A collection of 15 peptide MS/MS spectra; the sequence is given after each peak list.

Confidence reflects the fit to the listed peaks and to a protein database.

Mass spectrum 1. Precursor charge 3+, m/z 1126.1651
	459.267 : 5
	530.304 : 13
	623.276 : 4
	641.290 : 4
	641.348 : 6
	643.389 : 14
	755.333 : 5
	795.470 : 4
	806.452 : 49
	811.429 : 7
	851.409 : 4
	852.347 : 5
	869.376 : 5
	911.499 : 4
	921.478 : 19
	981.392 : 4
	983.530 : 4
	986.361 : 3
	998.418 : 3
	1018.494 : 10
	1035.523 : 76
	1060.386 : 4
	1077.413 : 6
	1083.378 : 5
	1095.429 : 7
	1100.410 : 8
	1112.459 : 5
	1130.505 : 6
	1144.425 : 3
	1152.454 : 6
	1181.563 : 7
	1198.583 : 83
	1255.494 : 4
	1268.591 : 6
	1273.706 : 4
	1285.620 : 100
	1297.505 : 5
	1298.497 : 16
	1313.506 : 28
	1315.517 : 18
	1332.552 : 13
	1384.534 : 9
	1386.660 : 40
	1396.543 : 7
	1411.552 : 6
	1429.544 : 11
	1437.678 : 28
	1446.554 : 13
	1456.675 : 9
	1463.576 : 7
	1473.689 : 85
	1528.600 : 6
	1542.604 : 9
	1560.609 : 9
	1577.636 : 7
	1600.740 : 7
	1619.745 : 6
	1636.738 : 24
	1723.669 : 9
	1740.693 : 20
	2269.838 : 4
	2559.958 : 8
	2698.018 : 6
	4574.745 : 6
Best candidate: NPNESVNNNEGYMNYYSTSYNDYIAGLNR
P(correct): 95%
Close rivals: NPNESVNNENGYMNYYSTSYNDYIAGLNR - 5%
These differ by one swap of neighbours.
Mass error: +10.7 ppm | Taxon: Clostridioides difficile
Fragment annotation for the first candidate: 459.267 y4, 530.304 y5, 623.276 b6-H2O, 641.290 b6, 643.389 y6, 755.333 b7, 806.452 y7, 852.347 b8-NH3, 869.376 b8, 921.478 y8, 1018.494 y9-NH3, 1035.523 y9, 1095.429 b10-NH3, 1112.459 b10, 1152.454 b11-NH3, 1181.563 y10-NH3, 1198.583 y10, 1268.591 y11-NH3, 1285.620 y11, 1315.517 b12-NH3, 1332.552 b12, 1386.660 y12, 1446.554 b13-NH3, 1456.675 y13-NH3, 1463.576 b13, 1473.689 y13, 1560.609 b14-NH3, 1577.636 b14, 1619.745 y14-NH3, 1723.669 b15-NH3, 1740.693 b15

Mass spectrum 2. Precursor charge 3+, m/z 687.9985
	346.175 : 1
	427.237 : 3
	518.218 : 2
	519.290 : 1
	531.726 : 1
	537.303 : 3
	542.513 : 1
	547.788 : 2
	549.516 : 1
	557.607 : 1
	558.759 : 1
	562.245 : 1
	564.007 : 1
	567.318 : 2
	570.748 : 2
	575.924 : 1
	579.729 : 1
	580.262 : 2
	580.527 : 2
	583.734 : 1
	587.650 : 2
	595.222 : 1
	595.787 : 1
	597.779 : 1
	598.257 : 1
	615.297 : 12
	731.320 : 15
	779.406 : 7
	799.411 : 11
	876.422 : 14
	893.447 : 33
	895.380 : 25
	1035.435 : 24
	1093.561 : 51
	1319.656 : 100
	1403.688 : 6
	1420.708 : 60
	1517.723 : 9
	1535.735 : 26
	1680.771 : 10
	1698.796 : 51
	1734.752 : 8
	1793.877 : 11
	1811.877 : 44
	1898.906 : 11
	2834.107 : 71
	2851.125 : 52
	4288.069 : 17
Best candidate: YSIYDTPESINNQFKDK
P(correct): 99%
Mass error: +2.2 ppm | Taxon: Clostridioides difficile
Fragment annotation: 346.175 b3-H2O, 519.290 y4-H2O, 537.303 y4, 779.406 y6, 876.422 y7-NH3, 893.447 y7, 1093.561 y9, 1319.656 y11, 1403.688 y12-NH3, 1420.708 y12, 1517.723 y13-H2O, 1535.735 y13, 1680.771 y14-H2O, 1698.796 y14, 1793.877 y15-H2O, 1811.877 y15, 1898.906 y16

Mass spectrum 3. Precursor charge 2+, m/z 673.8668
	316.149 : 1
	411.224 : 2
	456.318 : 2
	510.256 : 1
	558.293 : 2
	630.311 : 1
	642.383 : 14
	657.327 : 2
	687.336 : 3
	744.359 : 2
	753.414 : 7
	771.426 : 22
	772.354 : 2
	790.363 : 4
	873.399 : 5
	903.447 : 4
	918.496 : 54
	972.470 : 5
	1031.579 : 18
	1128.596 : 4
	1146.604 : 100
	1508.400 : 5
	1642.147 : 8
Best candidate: SIDLFEGEVLPK
P(correct): 99%
Mass error: +4.5 ppm | Taxon: Clostridioides difficile
Fragment annotation: 316.149 b3, 411.224 b4-H2O, 456.318 y4, 558.293 b5-H2O, 642.383 y6, 687.336 b6-H2O, 744.359 b7-H2O, 753.414 y7-H2O, 771.426 y7, 873.399 b8-H2O, 918.496 y8, 972.470 b9-H2O, 1031.579 y9, 1128.596 y10-H2O, 1146.604 y10

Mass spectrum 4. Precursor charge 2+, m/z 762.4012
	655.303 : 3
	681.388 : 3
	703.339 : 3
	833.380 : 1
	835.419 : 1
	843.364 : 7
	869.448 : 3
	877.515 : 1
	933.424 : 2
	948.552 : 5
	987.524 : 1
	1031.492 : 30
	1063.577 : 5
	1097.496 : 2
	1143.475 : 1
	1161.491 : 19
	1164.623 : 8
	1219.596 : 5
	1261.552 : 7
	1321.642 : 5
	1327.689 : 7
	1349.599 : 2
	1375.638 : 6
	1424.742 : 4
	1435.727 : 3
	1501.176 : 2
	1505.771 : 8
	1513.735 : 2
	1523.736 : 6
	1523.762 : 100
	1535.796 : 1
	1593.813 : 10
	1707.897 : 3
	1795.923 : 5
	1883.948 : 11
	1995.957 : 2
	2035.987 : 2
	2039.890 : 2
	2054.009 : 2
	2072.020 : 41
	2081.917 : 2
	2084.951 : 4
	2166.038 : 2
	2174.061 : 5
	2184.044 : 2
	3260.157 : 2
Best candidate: VPYTDAINIFKDK
P(correct): 90%
Mass error: -10.0 ppm | Taxon: Clostridioides difficile
Fragment annotation: 877.515 y7, 948.552 y8, 1063.577 y9, 1164.623 y10, 1327.689 y11, 1424.742 y12

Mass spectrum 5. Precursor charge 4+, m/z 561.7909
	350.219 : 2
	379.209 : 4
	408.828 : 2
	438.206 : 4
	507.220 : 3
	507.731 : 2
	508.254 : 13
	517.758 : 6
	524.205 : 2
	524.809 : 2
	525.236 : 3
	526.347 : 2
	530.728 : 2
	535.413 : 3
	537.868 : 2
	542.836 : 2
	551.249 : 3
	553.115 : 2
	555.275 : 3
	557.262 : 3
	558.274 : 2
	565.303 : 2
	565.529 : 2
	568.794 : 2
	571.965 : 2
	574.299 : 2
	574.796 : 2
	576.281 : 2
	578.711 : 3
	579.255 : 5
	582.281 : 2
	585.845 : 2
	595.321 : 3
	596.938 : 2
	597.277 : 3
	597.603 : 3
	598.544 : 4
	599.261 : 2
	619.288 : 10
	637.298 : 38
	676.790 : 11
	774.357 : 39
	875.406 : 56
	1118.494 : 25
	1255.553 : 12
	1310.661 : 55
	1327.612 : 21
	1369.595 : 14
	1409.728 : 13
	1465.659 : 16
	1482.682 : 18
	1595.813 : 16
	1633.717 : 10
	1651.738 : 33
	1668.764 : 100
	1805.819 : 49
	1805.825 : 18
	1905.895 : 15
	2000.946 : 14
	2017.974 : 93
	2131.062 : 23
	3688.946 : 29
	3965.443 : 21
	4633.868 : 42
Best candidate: ILLVHWINHNETHEEGFR
P(correct): 99%
Mass error: +4.9 ppm | Taxon: Clostridioides difficile
Fragment annotation: 350.219 internal-LVH, 379.209 y3, 438.206 y7(2+), 508.254 y4, 619.288 y5-H2O, 637.298 y5, 676.790 y11-NH3(2+), 774.357 y6, 875.406 y7, 1118.494 y9, 1255.553 y10, 1369.595 y11, 1465.659 y12-NH3, 1482.682 y12, 1651.738 y13-NH3, 1668.764 y13, 1805.819 y14, 2000.946 y16-NH3, 2017.974 y16, 2131.062 y17

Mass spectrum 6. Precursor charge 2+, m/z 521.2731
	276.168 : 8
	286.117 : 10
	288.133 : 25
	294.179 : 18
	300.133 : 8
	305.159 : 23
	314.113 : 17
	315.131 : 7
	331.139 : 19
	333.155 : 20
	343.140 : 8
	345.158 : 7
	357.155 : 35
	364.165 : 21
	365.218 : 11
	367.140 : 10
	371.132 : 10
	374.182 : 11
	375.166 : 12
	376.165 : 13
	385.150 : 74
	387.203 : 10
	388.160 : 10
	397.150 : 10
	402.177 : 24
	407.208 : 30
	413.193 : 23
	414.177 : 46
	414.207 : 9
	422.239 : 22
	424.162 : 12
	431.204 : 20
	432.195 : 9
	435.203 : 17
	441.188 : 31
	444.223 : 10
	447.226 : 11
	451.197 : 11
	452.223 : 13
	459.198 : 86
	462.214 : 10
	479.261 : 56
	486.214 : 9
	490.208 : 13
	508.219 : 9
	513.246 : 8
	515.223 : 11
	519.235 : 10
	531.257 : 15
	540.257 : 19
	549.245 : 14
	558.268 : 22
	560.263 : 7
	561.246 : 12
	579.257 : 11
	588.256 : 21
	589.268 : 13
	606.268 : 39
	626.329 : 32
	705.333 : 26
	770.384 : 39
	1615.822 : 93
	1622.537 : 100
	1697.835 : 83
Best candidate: TAVGSFGGAFK
P(correct): 90%
Mass error: +2.4 ppm | Taxon: Clostridioides difficile
Fragment annotation: 276.168 y2-H2O, 294.179 y2, 365.218 y3, 422.239 y4, 479.261 y5, 626.329 y6, 770.384 y8

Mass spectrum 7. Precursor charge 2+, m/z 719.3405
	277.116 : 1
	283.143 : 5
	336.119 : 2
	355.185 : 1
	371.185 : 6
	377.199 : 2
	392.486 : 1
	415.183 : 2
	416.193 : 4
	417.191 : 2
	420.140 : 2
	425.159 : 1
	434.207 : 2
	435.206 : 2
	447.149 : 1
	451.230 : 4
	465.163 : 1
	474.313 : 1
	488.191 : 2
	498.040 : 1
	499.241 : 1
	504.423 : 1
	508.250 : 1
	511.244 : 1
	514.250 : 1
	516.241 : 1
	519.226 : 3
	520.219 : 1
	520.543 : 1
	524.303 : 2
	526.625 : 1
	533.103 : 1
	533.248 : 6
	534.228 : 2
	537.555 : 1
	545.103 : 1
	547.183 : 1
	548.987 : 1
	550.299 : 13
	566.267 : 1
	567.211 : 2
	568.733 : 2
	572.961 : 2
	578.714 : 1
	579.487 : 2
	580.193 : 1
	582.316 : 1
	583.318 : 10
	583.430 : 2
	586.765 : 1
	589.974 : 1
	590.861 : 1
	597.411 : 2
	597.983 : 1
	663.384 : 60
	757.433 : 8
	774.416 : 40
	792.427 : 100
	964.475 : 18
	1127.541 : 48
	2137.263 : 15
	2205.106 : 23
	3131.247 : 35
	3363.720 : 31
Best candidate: YFYGDEIVFER
P(correct): 99%
Mass error: +3.6 ppm | Taxon: Clostridioides difficile
Fragment annotation: 283.143 a2, 336.119 internal-YGD, 415.183 internal-GDEI, 434.207 y3-NH3, 451.230 y3, 465.163 internal-YGDE, 550.299 y4, 663.384 y5, 774.416 y6-H2O, 792.427 y6, 964.475 y8, 1127.541 y9

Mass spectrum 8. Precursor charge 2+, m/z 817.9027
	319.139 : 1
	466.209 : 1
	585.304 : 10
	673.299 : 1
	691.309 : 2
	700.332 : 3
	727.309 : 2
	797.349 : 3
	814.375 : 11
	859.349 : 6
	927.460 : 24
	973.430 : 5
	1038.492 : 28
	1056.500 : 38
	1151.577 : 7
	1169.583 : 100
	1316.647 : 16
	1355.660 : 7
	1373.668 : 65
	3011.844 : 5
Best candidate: NFGFIELNDGSFFK
P(correct): 99%
Mass error: +8.1 ppm | Taxon: Clostridioides difficile
Fragment annotation: 319.139 b3, 466.209 b4, 585.304 y5, 691.309 b6-NH3, 700.332 y6, 797.349 y7-NH3, 814.375 y7, 927.460 y8, 1038.492 y9-H2O, 1056.500 y9, 1151.577 y10-H2O, 1169.583 y10, 1316.647 y11, 1355.660 y12-H2O, 1373.668 y12

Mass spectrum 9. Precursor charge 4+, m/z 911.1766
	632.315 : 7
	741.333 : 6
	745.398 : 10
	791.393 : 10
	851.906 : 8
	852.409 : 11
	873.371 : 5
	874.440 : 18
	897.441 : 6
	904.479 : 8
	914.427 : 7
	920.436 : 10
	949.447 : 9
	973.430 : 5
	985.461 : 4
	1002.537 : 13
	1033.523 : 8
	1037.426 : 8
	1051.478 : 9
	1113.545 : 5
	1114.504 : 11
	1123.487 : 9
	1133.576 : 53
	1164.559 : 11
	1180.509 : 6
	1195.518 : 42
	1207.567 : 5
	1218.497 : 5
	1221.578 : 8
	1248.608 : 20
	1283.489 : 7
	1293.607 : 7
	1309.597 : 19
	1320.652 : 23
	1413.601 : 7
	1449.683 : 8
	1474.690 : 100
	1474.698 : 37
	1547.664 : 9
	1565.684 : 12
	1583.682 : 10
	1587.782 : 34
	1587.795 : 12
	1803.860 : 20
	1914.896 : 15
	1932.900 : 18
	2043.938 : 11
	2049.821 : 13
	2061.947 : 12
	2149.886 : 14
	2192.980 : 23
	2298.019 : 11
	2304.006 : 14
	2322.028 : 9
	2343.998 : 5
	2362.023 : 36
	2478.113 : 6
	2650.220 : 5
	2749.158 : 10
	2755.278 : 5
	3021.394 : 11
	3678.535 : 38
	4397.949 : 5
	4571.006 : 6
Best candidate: MDAVIYKDDLGVEMEETDIPEDMKELAAEWR
P(correct): 99%
Mass error: +4.1 ppm | Taxon: Clostridioides difficile
Fragment annotation: 632.315 y5, 745.398 y6, 851.906 y14(2+), 852.409 y14(2+) iso1, 874.440 y7, 1002.537 y8, 1051.478 b9, 1133.576 y9, 1164.559 b10, 1221.578 b11, 1248.608 y10, 1320.652 b12, 1449.683 b13, 1474.698 y12, 1587.782 y13, 1803.860 y15, 1914.896 y16-H2O, 1932.900 y16, 2043.938 y17-H2O, 2061.947 y17, 2192.980 y18, 2304.006 y19-H2O, 2322.028 y19, 2478.113 y21

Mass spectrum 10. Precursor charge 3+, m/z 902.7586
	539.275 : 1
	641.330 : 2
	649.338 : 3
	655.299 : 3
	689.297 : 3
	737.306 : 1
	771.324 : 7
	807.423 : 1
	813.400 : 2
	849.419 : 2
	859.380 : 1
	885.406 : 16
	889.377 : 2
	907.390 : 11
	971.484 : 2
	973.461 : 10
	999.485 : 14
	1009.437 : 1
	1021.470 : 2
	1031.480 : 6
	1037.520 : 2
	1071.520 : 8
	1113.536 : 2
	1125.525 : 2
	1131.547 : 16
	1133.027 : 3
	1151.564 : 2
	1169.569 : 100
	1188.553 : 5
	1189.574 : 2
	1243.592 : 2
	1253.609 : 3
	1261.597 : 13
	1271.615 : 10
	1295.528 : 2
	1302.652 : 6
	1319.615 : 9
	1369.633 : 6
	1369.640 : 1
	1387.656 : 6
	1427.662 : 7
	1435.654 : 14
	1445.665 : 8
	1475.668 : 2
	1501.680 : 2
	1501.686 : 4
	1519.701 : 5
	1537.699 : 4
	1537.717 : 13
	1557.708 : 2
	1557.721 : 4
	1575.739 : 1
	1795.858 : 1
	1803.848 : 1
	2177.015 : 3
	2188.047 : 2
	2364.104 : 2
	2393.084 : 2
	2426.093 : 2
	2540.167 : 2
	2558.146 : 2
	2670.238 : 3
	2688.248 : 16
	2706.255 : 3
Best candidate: EAIESGGYETVHMPAHVAADSFPYK
P(correct): 90%
Mass error: +4.0 ppm | Taxon: Clostridioides difficile
Fragment annotation: 641.330 y5, 1188.553 y11-NH3, 1253.609 y23(2+), 1302.652 y12, 1501.680 b14, 2177.015 y20, 2393.084 y22, 2706.255 prec

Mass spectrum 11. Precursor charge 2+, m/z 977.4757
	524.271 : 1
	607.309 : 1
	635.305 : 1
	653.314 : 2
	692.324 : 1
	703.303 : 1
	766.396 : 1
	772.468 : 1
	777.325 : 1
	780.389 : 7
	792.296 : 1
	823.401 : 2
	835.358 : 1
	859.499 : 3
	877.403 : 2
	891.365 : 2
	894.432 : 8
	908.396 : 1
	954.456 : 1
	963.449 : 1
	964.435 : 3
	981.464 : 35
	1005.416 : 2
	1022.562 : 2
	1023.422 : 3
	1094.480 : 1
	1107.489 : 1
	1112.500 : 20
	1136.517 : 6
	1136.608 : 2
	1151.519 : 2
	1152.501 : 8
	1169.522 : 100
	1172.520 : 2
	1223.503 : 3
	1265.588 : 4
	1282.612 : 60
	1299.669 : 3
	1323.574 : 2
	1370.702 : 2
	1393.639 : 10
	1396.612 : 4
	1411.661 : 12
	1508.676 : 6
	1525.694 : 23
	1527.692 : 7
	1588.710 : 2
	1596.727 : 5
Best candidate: YAFSDAYNYSGTNIIVR
P(correct): 90%
Mass error: +5.1 ppm | Taxon: Clostridioides difficile
Fragment annotation: 772.468 y7, 859.499 y8, 1022.562 y9, 1136.608 y10, 1299.669 y11, 1370.702 y12

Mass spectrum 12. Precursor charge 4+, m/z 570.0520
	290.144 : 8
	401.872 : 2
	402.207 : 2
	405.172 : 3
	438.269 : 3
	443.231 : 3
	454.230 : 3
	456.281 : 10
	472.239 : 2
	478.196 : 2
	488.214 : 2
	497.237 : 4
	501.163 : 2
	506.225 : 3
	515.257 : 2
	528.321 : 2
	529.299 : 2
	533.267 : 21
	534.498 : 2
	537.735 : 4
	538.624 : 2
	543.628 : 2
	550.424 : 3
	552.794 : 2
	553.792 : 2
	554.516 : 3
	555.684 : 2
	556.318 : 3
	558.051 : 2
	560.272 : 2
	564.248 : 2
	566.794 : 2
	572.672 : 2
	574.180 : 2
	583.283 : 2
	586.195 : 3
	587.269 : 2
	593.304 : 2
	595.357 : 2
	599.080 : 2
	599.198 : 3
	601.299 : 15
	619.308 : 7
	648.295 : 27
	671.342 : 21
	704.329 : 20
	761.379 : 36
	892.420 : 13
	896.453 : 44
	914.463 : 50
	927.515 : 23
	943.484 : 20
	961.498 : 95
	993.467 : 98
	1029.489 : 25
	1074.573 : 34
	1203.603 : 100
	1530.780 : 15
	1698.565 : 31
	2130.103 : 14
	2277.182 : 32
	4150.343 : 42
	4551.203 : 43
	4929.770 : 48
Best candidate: FGETAIKDVLPITMIDKDDR
P(correct): 99%
Mass error: +2.9 ppm | Taxon: Clostridioides difficile
Fragment annotation: 290.144 y2, 401.872 y10(3+), 402.207 y10(3+) iso1, 405.172 y3, 443.231 internal-PITM, 456.281 internal-IKDV, 472.239 internal-IDKD, 488.214 b5-H2O, 497.237 y8(2+), 506.225 b5, 515.257 y4-H2O, 533.267 y4, 556.318 internal-PITMI, 593.304 y10-H2O(2+), 601.299 b6-H2O, 619.308 b6, 648.295 y5, 671.342 internal-PITMID, 761.379 y6, 892.420 y7, 943.484 b9-H2O, 961.498 b9, 993.467 y8, 1074.573 b10, 1203.603 y10, 1530.780 y13, 2130.103 y19, 2277.182 prec

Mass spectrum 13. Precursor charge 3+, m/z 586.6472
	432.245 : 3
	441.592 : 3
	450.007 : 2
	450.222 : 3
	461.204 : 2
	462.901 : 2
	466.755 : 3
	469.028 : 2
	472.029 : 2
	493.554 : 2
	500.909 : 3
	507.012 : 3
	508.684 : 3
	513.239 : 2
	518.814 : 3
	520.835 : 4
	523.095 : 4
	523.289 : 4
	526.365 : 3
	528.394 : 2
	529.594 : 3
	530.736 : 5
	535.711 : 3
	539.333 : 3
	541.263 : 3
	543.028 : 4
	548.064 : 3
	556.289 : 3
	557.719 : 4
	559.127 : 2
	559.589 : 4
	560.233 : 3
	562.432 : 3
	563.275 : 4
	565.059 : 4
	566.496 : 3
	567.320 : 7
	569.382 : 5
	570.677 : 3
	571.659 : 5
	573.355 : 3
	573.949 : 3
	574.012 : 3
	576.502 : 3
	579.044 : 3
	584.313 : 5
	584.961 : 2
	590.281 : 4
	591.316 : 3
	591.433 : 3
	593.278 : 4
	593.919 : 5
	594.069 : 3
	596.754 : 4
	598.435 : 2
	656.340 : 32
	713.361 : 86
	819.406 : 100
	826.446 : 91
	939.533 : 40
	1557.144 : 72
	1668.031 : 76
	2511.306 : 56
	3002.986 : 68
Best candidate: ARENIEILYSHGVEK
P(correct): 90%
Mass error: +5.1 ppm | Taxon: Clostridioides difficile
Fragment annotation: 432.245 y4, 523.289 y9(2+), 584.313 b5, 656.340 y6, 713.361 b6, 819.406 y7, 826.446 b7, 939.533 b8

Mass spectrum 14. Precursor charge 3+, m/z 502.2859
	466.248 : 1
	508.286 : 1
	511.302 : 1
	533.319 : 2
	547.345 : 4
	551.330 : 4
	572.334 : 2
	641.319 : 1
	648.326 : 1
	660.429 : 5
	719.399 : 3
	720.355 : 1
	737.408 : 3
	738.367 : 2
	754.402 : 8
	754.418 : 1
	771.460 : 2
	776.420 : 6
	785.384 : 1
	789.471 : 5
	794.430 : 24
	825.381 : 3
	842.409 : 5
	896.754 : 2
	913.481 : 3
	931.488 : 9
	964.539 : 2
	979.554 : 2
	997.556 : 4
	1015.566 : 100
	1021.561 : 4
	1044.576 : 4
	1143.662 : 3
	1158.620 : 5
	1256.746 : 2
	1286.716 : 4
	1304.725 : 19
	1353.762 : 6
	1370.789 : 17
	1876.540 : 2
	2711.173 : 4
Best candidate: TVLFIHGWPLGHK
P(correct): 99%
Mass error: +0.5 ppm | Taxon: Clostridioides difficile
Fragment annotation: 466.248 y8(2+), 511.302 internal-LFIH, 551.330 y5, 737.408 y6, 794.430 y7, 931.488 y8, 1044.576 y9, 1304.725 y11

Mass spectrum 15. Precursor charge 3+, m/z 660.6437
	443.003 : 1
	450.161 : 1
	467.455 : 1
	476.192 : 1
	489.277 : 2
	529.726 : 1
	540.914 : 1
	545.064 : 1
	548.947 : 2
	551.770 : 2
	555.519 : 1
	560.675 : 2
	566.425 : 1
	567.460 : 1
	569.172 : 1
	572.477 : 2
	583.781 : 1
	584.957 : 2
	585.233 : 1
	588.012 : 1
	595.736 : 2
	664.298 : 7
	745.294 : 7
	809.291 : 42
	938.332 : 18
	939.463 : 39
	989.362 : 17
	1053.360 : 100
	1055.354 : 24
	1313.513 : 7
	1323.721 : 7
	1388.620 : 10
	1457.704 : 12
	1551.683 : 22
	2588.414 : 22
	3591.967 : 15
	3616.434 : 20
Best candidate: ELSVYGNDYPTHDGTGVR
P(correct): 90%
Mass error: +3.6 ppm | Taxon: Clostridioides difficile
Fragment annotation: 489.277 y5, 551.770 y10(2+), 939.463 y9, 1388.620 y13, 1551.683 y14

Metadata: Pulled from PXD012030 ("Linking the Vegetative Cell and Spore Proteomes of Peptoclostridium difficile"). Taxonomy: Clostridioides difficile 630. Sample details: strain: 630; method: 15N metabolic labelling; ZIC-HILIC fractionation; nanoLC FT-ICR MS/MS. The sample was digested using trypsin.